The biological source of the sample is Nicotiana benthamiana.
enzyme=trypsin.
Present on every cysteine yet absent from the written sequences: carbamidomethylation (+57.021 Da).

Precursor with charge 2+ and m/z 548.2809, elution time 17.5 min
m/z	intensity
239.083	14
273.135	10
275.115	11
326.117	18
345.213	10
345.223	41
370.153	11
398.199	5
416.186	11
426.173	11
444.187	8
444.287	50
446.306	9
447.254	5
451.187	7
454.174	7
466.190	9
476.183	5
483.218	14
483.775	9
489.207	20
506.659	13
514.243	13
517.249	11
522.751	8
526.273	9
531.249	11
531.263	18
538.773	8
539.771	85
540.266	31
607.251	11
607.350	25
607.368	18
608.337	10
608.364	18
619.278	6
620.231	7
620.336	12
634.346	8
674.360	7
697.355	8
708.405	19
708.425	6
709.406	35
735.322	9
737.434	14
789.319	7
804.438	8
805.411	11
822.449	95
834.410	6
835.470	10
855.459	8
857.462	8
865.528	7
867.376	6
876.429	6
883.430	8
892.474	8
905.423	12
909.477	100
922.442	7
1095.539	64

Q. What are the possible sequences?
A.
1. WSNTYVAVR, almost certain

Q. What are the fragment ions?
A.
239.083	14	n/a
273.135	10	n/a
275.115	11	n/a
326.117	18	n/a
345.213	10	n/a
345.223	41	y3
370.153	11	b3-18
398.199	5	n/a
416.186	11	n/a
426.173	11	n/a
444.187	8	n/a
444.287	50	y4
446.306	9	n/a
447.254	5	n/a
451.187	7	n/a
454.174	7	n/a
466.190	9	internal-SNTY
476.183	5	n/a
483.218	14	n/a
483.775	9	n/a
489.207	20	b4
506.659	13	n/a
514.243	13	n/a
517.249	11	n/a
522.751	8	n/a
526.273	9	n/a
531.249	11	n/a
531.263	18	n/a
538.773	8	n/a
539.771	85	parent-17^2+
540.266	31	n/a
607.251	11	n/a
607.350	25	y5
607.368	18	n/a
608.337	10	n/a
608.364	18	n/a
619.278	6	n/a
620.231	7	n/a
620.336	12	n/a
634.346	8	n/a
674.360	7	n/a
697.355	8	n/a
708.405	19	y6
708.425	6	n/a
709.406	35	n/a
735.322	9	n/a
737.434	14	n/a
789.319	7	n/a
804.438	8	y7-18
805.411	11	y7-17
822.449	95	y7
834.410	6	n/a
835.470	10	n/a
855.459	8	n/a
857.462	8	n/a
865.528	7	n/a
867.376	6	n/a
876.429	6	n/a
883.430	8	n/a
892.474	8	n/a
905.423	12	n/a
909.477	100	y8
922.442	7	n/a
1095.539	64	n/a

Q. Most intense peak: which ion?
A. The ion y8 gives the peak at m/z 909.477; it corresponds to the last 8 residues (SNTYVAVR), charge 1+.

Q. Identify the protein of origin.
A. Heme-binding protein 2 (LOC104226016, A0A1U7W877, Nicotiana sylvestris), residues 152 to 160; the same sequence is also encoded elsewhere (other genes: 1).

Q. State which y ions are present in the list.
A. y3, y4, y5, y6, y7 and y8.